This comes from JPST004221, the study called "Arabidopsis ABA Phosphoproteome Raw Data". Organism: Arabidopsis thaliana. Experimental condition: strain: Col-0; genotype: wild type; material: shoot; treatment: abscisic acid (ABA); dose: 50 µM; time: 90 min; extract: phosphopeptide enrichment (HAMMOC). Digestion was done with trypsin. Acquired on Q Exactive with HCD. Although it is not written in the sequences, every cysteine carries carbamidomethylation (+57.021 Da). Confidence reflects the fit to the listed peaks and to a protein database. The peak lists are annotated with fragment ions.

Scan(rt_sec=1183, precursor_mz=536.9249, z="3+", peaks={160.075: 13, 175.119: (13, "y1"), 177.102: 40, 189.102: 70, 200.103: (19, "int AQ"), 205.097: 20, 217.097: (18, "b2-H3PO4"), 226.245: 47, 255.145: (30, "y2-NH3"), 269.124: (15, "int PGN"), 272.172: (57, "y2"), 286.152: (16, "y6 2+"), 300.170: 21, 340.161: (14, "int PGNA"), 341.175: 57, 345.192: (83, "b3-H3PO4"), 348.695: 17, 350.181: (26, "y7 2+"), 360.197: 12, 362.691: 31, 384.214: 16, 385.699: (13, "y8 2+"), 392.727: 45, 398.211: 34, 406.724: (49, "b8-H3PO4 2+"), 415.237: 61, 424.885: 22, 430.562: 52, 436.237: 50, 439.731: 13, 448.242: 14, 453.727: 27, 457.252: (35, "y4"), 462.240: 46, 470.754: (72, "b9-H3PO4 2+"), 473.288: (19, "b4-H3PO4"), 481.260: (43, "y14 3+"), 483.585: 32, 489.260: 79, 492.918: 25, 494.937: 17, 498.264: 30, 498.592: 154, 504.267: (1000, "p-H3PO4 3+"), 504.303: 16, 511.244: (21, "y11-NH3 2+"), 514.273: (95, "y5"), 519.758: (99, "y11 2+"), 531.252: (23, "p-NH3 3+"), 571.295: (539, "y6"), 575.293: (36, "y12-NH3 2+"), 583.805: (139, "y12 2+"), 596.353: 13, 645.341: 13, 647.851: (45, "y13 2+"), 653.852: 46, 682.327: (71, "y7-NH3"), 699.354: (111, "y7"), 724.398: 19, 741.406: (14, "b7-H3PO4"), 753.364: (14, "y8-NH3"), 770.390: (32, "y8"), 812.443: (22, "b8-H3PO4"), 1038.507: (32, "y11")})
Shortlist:
#1 S[Phospho]FKKPGNAQGGGQPR | 99%
Formula: C65H106N23O23P | Theoretical neutral mass: 1607.7570 Da | Precursor mass error: -2.5 ppm | Cleavages seen: 11 of 14 | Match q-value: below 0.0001 | Observed mass: 1607.753 Da | Order not shown by the fragments: P5-N7, G12-Q13